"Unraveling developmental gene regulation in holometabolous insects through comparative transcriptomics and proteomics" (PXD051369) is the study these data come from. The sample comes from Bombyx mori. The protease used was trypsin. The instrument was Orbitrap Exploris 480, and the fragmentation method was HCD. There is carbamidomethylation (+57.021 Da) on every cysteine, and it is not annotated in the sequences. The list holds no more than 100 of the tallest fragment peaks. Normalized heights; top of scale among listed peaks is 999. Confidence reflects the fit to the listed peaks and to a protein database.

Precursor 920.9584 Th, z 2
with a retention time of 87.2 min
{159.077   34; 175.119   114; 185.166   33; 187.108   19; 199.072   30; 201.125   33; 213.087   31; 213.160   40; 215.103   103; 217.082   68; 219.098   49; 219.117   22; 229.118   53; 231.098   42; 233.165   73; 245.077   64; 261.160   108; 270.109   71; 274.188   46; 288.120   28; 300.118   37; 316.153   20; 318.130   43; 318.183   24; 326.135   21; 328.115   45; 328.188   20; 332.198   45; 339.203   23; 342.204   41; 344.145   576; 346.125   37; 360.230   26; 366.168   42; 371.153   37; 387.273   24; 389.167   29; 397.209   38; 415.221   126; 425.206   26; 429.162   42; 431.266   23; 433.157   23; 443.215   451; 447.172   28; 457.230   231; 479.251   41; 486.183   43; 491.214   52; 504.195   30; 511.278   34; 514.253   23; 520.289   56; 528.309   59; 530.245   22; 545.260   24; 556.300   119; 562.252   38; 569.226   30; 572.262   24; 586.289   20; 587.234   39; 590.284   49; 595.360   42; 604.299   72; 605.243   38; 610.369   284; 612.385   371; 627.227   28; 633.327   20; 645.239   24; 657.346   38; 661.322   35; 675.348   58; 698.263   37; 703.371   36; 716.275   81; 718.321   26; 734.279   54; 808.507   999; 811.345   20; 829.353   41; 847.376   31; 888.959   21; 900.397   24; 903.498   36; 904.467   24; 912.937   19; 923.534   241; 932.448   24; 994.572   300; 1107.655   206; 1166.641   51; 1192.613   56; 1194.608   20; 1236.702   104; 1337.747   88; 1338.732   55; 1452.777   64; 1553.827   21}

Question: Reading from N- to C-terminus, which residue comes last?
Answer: The residue is arginine (R).

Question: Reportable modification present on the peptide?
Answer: No.

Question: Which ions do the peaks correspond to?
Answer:
159.08 b2
175.12 y1
185.17 IV-CO internal
199.07 SE-H2O internal
213.09 DP internal
213.16 IV internal
217.08 SE internal
231.10 ET internal
270.11 b3-H2O
274.19 y2
288.12 b3
300.12 SET-H2O internal
318.13 SET internal
328.12 ETD-H2O internal
339.20 PQI internal
346.13 ETD internal
371.15 b4-H2O
387.27 y3
389.17 b4
397.21 LADP internal
415.22 TELA internal
433.16 SETD internal
447.17 ETDT internal
486.18 b5-H2O
504.20 b5
587.23 b6-H2O
595.36 y5-NH3
605.24 b6
612.39 y5
716.28 b7-H2O
808.51 y7
829.35 b8-H2O
847.38 b8
900.40 b9-H2O
923.53 y8
994.57 y9
1107.66 y10
1236.70 y11
1337.75 y12
1452.78 y13
1553.83 y14

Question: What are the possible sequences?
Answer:
1) ASETDTELADPVPQIVR - fairly confident, 90%

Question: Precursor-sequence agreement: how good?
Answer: Computed m/z 920.9680, giving -10.4 ppm error.

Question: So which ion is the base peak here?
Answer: The ion y7 accounts for m/z 808.507: the last 7 residues (PVPQIVR), charge 1+.

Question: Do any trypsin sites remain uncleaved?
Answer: Missed sites: 0.